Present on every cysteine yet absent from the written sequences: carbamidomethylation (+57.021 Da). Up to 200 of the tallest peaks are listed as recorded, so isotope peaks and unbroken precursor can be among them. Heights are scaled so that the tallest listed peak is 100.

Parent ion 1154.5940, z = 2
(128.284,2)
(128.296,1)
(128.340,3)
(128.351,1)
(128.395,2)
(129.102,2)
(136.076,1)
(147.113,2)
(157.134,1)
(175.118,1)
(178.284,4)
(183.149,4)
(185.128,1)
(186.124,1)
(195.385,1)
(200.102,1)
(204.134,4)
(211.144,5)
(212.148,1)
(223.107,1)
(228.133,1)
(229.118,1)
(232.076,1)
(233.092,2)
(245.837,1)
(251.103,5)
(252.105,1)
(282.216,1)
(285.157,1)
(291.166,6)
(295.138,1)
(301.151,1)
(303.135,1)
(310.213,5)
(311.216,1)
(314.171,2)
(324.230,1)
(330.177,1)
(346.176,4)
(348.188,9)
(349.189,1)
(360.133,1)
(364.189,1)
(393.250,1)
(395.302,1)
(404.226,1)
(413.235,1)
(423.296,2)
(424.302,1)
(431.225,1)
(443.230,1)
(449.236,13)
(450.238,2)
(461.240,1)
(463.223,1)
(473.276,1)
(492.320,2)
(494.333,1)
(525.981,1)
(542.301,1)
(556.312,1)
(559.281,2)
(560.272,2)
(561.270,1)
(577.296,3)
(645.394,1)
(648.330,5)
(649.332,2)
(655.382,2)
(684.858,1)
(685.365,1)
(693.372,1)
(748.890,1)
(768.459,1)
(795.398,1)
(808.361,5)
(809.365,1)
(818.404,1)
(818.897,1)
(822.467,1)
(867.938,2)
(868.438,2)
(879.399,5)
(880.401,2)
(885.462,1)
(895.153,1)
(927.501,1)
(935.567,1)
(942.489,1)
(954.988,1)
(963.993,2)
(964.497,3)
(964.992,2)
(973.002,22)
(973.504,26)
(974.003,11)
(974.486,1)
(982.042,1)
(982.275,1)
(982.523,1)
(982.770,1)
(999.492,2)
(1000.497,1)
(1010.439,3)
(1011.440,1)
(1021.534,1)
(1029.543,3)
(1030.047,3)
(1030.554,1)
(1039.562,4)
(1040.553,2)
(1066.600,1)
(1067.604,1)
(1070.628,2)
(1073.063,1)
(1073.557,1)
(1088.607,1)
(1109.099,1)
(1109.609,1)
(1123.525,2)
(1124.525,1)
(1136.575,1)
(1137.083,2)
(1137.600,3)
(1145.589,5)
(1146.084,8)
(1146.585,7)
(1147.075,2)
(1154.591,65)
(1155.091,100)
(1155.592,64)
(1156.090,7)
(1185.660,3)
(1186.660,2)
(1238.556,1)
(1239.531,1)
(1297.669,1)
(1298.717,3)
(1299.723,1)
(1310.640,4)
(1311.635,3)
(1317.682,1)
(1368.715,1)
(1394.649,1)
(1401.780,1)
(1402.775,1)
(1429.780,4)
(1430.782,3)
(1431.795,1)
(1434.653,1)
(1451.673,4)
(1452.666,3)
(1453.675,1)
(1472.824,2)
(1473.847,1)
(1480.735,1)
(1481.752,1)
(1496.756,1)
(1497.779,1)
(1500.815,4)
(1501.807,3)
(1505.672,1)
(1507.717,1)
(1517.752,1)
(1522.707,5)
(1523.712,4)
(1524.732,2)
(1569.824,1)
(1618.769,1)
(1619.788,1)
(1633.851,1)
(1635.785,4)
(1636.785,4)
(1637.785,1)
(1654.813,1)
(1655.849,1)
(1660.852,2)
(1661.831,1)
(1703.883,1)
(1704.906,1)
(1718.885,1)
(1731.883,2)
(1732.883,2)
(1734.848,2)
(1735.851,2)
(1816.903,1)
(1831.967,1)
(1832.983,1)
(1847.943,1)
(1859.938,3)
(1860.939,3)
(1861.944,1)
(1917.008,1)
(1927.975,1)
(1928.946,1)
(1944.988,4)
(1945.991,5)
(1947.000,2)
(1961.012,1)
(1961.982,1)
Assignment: YSIPIVLAGRDLMACAQTGSGK, near certain, 99%
Molecular formula: C99H166N28O31S2 | Theoretical neutral mass: 2307.1715 Da | Precursor mass error: +0.8 ppm | Share of listed intensity explained: 84% | Species: Mus musculus | Stretches of unproven order: none
Explained peaks: y(1) = 147.113, y(2) = 204.134, y(3) = 291.166, y(4) = 348.188, y(5) = 449.236, y(6) = 577.296, y(7) = 648.330, y(8) = 808.361, y(9) = 879.399, y(10) = 1010.439, y(11) = 1123.525, y(12) = 1238.556, y(13) = 1394.649, y(14) = 1451.673, y(15) = 1522.707, y(16) = 1635.785, y(16) 2+ = 818.404, y(17) = 1734.848, y(17) 2+ = 867.938, y(18) = 1847.943, y(19) = 1944.988, y(19) 2+ = 973.002, y(20) 2+ = 1029.543, y(21) 2+ = 1073.063, b(2) = 251.103, b(3) = 364.189, b(4) = 461.240, b(10) = 1070.628, b(11) = 1185.660, b(13) = 1429.780, b(14) = 1500.815, b(15) = 1660.852, b(16) = 1731.883, b(17) = 1859.938, b(18) = 1961.012, y(1)-H2O = 129.102, y(2)-H2O = 186.124, y(4)-H2O = 330.177, y(5)-H2O = 431.225, y(6)-H2O = 559.281, y(6)-NH3 = 560.272, y(14)-NH3 = 1434.653, y(15)-NH3 = 1505.672, y(16)-NH3 = 1618.769, y(19)-NH3 = 1927.975, y(19)-H2O 2+ = 963.993, y(19)-NH3 2+ = 964.497, b(2)-H2O = 233.092, b(3)-H2O = 346.176, b(4)-H2O = 443.230, b(5)-H2O = 556.312, b(6)-H2O = 655.382, b(7)-H2O = 768.459, a(2) = 223.107, a(14) = 1472.824, precursor-H2O 2+ = 1145.589, precursor-NH3 2+ = 1146.084, precursor 2+ = 1154.591, LA-CO internal = 157.134, IP-CO internal = 183.149, LA internal = 185.128, AQ internal = 200.102, IP internal = 211.144, DL internal = 229.118, AC internal = 232.076, AQT internal = 301.151, PIV internal = 310.213, IPI internal = 324.230, CAQ internal = 360.133, IPIV internal = 423.296, PIVLA internal = 494.333, imm. Y = 136.076, IP internal M+1 = 212.148, b(2) M+1 = 252.105, PIV internal M+1 = 311.216, y(4) M+1 = 349.189, IPIV internal M+1 = 424.302, y(5) M+1 = 450.238, y(7) M+1 = 649.332, y(8) M+1 = 809.365, y(17) 2+ M+1 = 868.438, y(9) M+1 = 880.401, y(19)-NH3 2+ M+1 = 964.992, y(19) 2+ M+1 = 973.504, y(19) 2+ M+2 = 974.003, y(10) M+1 = 1011.440, y(20) 2+ M+1 = 1030.047, y(20) 2+ M+2 = 1030.554, y(21) 2+ M+1 = 1073.557, y(11) M+1 = 1124.525, precursor-NH3 2+ M+1 = 1146.585, precursor 2+ M+1 = 1155.091, precursor 2+ M+2 = 1155.592, precursor 2+ M+3 = 1156.090, b(11) M+1 = 1186.660, b(13) M+1 = 1430.782, b(13) M+2 = 1431.795, y(14) M+1 = 1452.666, y(14) M+2 = 1453.675, b(14) M+1 = 1501.807, y(15) M+1 = 1523.712, y(16) M+1 = 1636.785, y(16) M+2 = 1637.785, b(16) M+1 = 1732.883, y(17) M+1 = 1735.851, b(17) M+1 = 1860.939, b(17) M+2 = 1861.944, y(19) M+1 = 1945.991, y(19) M+2 = 1947.000

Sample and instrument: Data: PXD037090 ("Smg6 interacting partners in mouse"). Organism(s): Mus musculus. The study asks how the NMD endonuclease SMG6 acts in male germ cells and whether it links to the chromatoid body and the piRNA pathway. Testis lysates from adult mice were immunoprecipitated with anti-SMG6, anti-SMG7 or rabbit IgG control, and the bound proteins were identified by mass spectrometry. The sample: material: chromatoid body from testis; genotype: control (Smg6 floxed, Ngn3-Cre negative); extract: DDX4 immunoprecipitation (chromatoid body isolation). The protein sample was treated with trypsin for digestion. Note that the data were acquired on LTQ Orbitrap Elite with HCD fragmentation.